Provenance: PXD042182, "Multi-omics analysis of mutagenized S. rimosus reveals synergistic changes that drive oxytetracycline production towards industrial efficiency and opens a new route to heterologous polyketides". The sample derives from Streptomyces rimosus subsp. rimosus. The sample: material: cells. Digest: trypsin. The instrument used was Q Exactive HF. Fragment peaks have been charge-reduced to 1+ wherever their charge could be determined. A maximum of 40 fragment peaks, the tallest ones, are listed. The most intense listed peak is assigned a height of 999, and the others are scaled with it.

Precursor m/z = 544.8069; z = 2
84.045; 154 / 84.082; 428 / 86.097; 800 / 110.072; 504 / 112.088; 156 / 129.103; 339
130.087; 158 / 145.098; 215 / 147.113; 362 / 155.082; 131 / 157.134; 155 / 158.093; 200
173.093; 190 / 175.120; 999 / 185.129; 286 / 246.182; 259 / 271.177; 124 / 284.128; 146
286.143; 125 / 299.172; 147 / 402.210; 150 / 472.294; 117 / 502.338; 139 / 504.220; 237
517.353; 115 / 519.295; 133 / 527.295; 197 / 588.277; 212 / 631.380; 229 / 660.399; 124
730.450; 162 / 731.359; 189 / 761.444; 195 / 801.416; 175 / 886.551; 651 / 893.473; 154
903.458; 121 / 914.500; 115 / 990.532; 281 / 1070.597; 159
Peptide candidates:
* SDRVEITLR, high, 99%
Modifications: none | Calculated monoisotopic mass: 1087.5986 Da | Protein: Ribosome hibernation promoting factor (lrtA, A0ABY3Z7I7) | Protein's organism: Streptomyces rimosus | Neutral mass: 1087.599 Da | Order taken from the database: S1-D2, I6-T7
Fragment assignments: imm. E-H2O 84.05 | imm. L/I 86.10 | imm. R-NH3 112.09 | y1-NH3 158.09 | y1 175.12 | y2-NH3 271.18 | y4 502.34 | y5 631.38 | y6 730.45 | b7 801.42 | y7 886.55 | b8 914.50